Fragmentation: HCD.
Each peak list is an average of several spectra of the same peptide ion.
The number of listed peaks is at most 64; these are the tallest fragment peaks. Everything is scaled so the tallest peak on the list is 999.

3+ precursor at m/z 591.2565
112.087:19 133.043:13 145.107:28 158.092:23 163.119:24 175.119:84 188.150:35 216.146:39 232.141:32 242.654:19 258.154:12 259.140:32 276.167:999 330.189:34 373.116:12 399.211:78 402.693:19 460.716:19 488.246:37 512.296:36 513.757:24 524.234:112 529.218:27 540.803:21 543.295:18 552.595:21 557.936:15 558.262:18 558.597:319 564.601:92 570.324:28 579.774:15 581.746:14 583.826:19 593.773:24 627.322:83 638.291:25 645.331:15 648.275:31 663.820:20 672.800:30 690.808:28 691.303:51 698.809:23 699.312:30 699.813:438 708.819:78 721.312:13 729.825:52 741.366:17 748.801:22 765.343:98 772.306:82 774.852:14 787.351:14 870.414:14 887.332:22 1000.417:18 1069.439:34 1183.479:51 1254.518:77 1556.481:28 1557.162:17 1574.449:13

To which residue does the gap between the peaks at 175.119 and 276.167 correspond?
The peaks are 101.048 apart, matching threonine (T) with residue mass 101.048.

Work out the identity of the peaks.
y1 at 175.12; y2 at 276.17; y4 at 488.25; y5 at 648.28; y6(2+) at 402.69; y8(2+) at 524.23; y9(2+) at 581.75; y10(2+) at 638.29; b1 at 216.15; b2 at 330.19; b11(2+) at 748.80; y1-NH3 at 158.09; y2-H2O at 258.15; y2-NH3 at 259.14; y6-NH3 at 787.35; y11-H3PO4(2+) at 672.80; y12-H3PO4(2+) at 729.83; b3-H3PO4 at 399.21; b4-H3PO4 at 512.30; b5-H3PO4 at 627.32; b6-H3PO4 at 741.37; b7-H3PO4 at 870.41; b8-H3PO4(2+) at 513.76; b9-H3PO4(2+) at 593.77; b11-H3PO4(2+) at 699.81; a1 at 188.15; p-H3PO4(3+) at 558.60; int(C(+57.02)PD) at 373.12; int(RC(+57.02)PD) at 529.22; R-NH3 immonium at 112.09; C(cam) immonium at 133.04; cleaved tag at 145.11

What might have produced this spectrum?
(+144.10)-ANS(+79.97)LDNERC(+57.02)PDTR
Match confidence: very high, 99%
Other candidates: none in contention

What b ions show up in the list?
b1, b2 and b11.

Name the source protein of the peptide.
Phosphofurin acidic cluster sorting protein 2 (Pacs2, Q3V3Q7), residues 422 to 434.